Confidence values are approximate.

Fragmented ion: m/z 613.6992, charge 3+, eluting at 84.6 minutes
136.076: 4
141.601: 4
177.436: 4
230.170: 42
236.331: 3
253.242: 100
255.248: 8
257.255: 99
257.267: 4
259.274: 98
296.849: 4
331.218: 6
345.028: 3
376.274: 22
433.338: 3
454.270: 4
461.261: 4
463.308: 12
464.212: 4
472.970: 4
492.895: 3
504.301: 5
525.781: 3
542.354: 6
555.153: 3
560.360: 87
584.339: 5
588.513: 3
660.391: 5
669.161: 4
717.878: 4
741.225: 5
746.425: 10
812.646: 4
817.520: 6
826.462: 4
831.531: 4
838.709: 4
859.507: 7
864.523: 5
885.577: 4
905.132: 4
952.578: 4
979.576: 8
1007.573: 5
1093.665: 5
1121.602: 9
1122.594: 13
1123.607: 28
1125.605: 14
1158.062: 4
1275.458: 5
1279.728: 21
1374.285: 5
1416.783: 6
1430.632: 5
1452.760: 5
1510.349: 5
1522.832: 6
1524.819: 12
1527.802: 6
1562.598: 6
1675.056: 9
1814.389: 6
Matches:
1. (tmt)-TK(tmt)EYLADPSK(tmt) (very high, 99%)
Modified residues: a TMT 6/10/11-plex tag on the N-terminus, a TMT 6/10/11-plex tag on K2 and a TMT 6/10/11-plex tag on K10
Chemical formula: C75[13C]12H142N15[15N]3O24
Bond coverage: 7 of 9
Residues the ladder does not order: K2-E3, A6-D7
Peak identities: y1 = 376.274, y2 = 463.308, y3 = 560.360, y5 = 746.425, y6 = 859.507, b1 = 331.218, b3 = 817.520, b5 = 1093.665, b7 = 1279.728, y3-H2O = 542.354, immonium Y = 136.076, intact tag = 230.170

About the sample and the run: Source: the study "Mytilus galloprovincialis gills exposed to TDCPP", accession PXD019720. The sample was sourced from Mytilus galloprovincialis. Sample details: run type: fraction series; material: gills; mixed conditions: control, solvent control (acetone) and TDCPP 10 µg/L at 7 and 28 days; extract: high pH reversed-phase peptide fraction; fraction: fraction 5. Proteolysis was carried out with trypsin. Measured on LTQ Orbitrap Elite.